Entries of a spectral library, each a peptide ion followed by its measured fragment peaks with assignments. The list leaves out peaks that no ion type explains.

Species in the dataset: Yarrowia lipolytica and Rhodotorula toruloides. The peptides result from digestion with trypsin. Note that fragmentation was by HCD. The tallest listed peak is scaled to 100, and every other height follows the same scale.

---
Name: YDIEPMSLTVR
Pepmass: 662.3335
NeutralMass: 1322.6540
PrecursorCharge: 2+
mz_array: [136.075,175.118,187.143,201.122,215.139,229.118,243.133,251.102,279.097,358.160,364.187,375.236,392.181,402.225,466.744,493.230,521.223,575.350,706.392,803.444,914.472,932.484,1045.568,1160.590]
intensity_array: [12,4,2,4,3,3,7,6,18,3,3,4,12,17,3,5,8,4,4,100,3,33,14,6]
assignment: ["imm Y","y1","internal LT-CO","internal SL","internal LT","internal DI","internal IE","a2","b2","internal DIE","a3","y3","b3","y7 2+","y8 2+","a4","b4","y5","y6","y7","y8-H2O","y8","y9","y10"]
ID confidence: 0.99

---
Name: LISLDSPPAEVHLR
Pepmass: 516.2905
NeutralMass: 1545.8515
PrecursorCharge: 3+
mz_array: [157.097,173.128,175.119,185.092,199.180,201.123,203.066,227.175,229.119,288.204,296.197,298.140,314.208,316.151,395.192,403.183,411.235,425.263,459.762,494.270,503.279,510.288,524.330,551.786,560.792,608.328,617.334,651.845,653.373,660.850,717.391,724.411,821.463,918.515,1005.547,1102.566,1120.574]
intensity_array: [3,20,3,2,57,11,3,18,2,3,4,1,5,10,2,7,9,6,100,2,18,4,6,6,13,2,5,11,5,32,2,6,42,39,12,1,18]
assignment: ["internal SP-CO","internal IS-CO","y1","internal SP","a2","internal IS","internal DS","b2","internal LD","y2","b3-H2O","internal PAE","b3","internal SLD","internal PPAE","internal SLDS","y7 2+","y3","y8 2+","y9-H2O 2+","y9 2+","precursor-H2O 3+","y4","y10-H2O 2+","y10 2+","y11-H2O 2+","y11 2+","y12-H2O 2+","y5","y12 2+","y13 2+","y6","y7","y8","y9","y10-H2O","y10"]
ID confidence: 0.99

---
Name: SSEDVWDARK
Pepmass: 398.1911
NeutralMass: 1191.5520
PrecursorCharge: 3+
mz_array: [112.086,129.101,130.086,147.076,147.112,159.091,175.070,332.108,338.179,374.250,387.716,445.229,489.277,500.747,553.272,675.358,774.420,889.450]
intensity_array: [8,28,17,40,20,52,20,36,21,58,16,34,77,35,22,100,24,20]
assignment: ["imm R-NH3","y1-H2O","y1-NH3","a2","y1","imm W","b2","internal SED","y5 2+","y3","y6 2+","y7 2+","y4","y8-H2O 2+","y9 2+","y5","y6","y7"]
ID confidence: 0.99